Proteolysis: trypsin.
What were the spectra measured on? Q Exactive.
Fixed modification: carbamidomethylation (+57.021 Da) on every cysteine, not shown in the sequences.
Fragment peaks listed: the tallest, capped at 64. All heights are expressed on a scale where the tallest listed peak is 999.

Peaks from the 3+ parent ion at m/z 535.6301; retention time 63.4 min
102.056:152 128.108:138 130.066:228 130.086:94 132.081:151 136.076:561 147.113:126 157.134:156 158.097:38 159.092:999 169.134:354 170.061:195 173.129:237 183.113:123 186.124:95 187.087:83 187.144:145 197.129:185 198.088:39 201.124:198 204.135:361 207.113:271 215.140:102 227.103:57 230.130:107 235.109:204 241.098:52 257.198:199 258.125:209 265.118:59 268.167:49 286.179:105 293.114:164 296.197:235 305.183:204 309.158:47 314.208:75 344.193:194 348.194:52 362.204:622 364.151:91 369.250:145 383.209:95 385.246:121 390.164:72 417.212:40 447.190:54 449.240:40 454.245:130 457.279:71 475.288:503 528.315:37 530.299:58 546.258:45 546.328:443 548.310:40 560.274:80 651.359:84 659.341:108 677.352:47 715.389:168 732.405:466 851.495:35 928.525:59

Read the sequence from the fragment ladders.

Taking the precursor at m/z 535.6301 with its charge of 3+, we get a neutral mass of 1603.868 Da.

In the y series, reading runs from the C-terminus and begins at water plus a proton (19.018):
y1 147.113: +128.095 = K
y2 204.135: +57.022 = G
y3 305.183: +101.048 = T
y4 362.204: +57.021 = G
y5 475.288: +113.084 = L/I
y6 546.328: +71.040 = A
y7 732.405: +186.077 = W
y9 928.525: +196.120 = tentatively P + V, order unknown
Taking the last y ion from MH+ leaves 676.35 = residues not identified by this step

The b series goes from the N-terminus, and its starting value is a proton (1.007):
b2 201.124: +200.117 = tentatively L/I + S, or T + V, order unknown
b3 314.208: +113.084 = L/I
b4 385.246: +71.038 = A
b5 548.310: +163.064 = Y
b6 677.352: +129.042 = E

Combined: (200.117 Da)LAYE(196.120 Da)WALGTGK. These steps give only the mass of each gap. Each L may be isoleucine.

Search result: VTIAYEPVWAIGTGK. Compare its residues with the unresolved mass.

200.117 Da is VT, whose residues add up to 200.116.
196.120 Da is PV, whose residues add up to 196.121.
Its calculated mass is 1603.861 Da, and the precursor gives 1603.868.

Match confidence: confident
Labelled peaks: y1 at 147.11, y2 at 204.14, y3 at 305.18, y4 at 362.20, y5 at 475.29, y6 at 546.33, y7 at 732.41, y9 at 928.53, b2 at 201.12, b3 at 314.21, b4 at 385.25, b5 at 548.31, b6 at 677.35, y1-17 at 130.09, y2-18 at 186.12, y4-18 at 344.19, y5-18 at 457.28, y6-18 at 528.32, b2-18 at 183.11, b3-18 at 296.20, b5-18 at 530.30, b6-18 at 659.34, a2 at 173.13, internal PV-28 at 169.13, internal TI-28 at 187.14, internal PV at 197.13, internal AY-28 at 207.11, internal TI at 215.14, internal EP at 227.10, internal WA-28 at 230.13, internal AY at 235.11, internal WA at 258.13, internal YE-28 at 265.12, internal TIA-18 at 268.17, internal TIA at 286.18, internal YE at 293.11, internal IAY at 348.19, internal AYE at 364.15, internal PVW at 383.21, internal YEP at 390.16, internal TIAY at 449.24, internal PVWA at 454.25, E immonium at 102.06, Y immonium at 136.08, W immonium at 159.09